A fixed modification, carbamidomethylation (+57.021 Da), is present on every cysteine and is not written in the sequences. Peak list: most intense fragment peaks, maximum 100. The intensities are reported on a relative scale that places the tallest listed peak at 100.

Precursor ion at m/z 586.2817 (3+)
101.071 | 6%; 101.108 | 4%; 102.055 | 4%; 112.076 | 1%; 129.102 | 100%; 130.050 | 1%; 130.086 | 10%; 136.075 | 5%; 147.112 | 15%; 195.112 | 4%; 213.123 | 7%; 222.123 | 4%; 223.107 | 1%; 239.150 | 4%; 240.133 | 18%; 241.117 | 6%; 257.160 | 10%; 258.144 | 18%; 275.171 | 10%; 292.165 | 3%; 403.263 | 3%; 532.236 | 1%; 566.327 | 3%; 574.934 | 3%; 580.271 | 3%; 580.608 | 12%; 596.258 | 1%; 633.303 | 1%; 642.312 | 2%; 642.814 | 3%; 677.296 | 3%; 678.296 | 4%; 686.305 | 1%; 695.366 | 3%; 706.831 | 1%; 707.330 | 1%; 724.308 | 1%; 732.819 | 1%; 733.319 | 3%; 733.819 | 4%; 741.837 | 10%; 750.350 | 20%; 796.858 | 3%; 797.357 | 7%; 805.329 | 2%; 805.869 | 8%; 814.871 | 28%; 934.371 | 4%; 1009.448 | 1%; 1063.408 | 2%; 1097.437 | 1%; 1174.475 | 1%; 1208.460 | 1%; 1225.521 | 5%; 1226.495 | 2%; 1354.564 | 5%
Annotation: 147.11 (y1), 275.17 (y2), 403.26 (y3), 566.33 (y4), 695.37 (y5), 642.31 (y10++), 706.83 (y11++), 750.35 (y12++), 814.87 (y13++), 258.14 (b2), 596.26 (b10++), 1354.56 (b11), 741.84 (b12++), 805.87 (b13++), 129.10 (y1-H2O), 130.09 (y1-NH3), 257.16 (y2-H2O), 633.30 (y10-H2O++), 240.13 (b2-H2O), 241.12 (b2-NH3), 1174.48 (b10-NH3), 733.32 (b12-NH3++), 796.86 (b13-H2O++), 797.36 (b13-NH3++), 101.11 (a1), 580.61 (prec-NH3+++), 292.17 (internal YK), 101.07 (imm(Q)), 102.06 (imm(E)), 136.08 (imm(Y)), 707.33 (y11++ M+1), 733.82 (b12-NH3++ M+1)
Assignment: KESETSREDEYKQK
P(correct): 99%
Theoretical neutral mass: 1755.8275 Da
Precursor mass error: -2.4 ppm
Bond coverage: 9 of 13
Protein match: Protein phosphatase 1 regulatory subunit 12A (PPP1R12A, O14974)
Precursor neutral mass: 1755.823 Da
Residues whose order the peaks leave open: T5-D9

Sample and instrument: Species of origin: Homo sapiens. Sample conditions: method: strong cation exchange fractionation; extract: strong cation exchange peptide fraction; fraction: SCX fraction 5. Digest: trypsin. Fragment ions were generated by HCD.